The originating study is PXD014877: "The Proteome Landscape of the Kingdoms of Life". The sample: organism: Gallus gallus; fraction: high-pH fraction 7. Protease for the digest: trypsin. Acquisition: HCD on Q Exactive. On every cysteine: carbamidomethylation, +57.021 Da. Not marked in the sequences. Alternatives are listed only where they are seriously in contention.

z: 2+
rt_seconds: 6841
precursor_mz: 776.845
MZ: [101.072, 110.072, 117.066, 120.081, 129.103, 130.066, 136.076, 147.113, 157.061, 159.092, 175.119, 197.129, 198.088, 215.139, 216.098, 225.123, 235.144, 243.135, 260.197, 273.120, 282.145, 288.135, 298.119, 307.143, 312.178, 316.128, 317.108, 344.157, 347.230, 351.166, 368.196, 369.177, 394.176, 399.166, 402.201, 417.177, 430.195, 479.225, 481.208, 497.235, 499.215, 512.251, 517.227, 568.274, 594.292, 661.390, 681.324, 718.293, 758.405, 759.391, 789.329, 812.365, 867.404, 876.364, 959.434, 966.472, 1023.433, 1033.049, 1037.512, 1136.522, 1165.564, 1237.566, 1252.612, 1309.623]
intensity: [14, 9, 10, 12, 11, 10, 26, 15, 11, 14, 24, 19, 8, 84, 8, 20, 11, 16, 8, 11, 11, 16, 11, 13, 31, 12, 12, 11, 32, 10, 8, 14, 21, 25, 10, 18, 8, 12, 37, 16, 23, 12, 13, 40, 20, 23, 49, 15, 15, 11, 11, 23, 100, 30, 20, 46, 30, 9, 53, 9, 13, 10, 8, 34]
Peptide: EWTLFSAGM(+15.99)SDHR
How sure: almost certain, 99%
Lower-ranked matches: none found
Mods: oxidation on M9; Calculated monoisotopic mass: 1551.6776 Da; Share of listed intensity explained: 27%; Bond coverage: 8 of 12; Neutral mass: 1551.675 Da
Annotated peaks: 110.07 -> imm(H), 120.08 -> imm(F), 159.09 -> imm(W), 175.12 -> y1, 198.09 -> int(SAG-H2O), 216.10 -> int(SAG), 288.14 -> a2, 298.12 -> b2-H2O, 312.18 -> y2, 316.13 -> b2, 399.17 -> b3-H2O, 417.18 -> b3, 512.25 -> b4-H2O, 718.29 -> y6, 789.33 -> y7, 812.37 -> y8-CH4SO, 876.36 -> y8, 959.43 -> y9-CH4SO, 1023.43 -> y9, 1136.52 -> y10, 1237.57 -> y11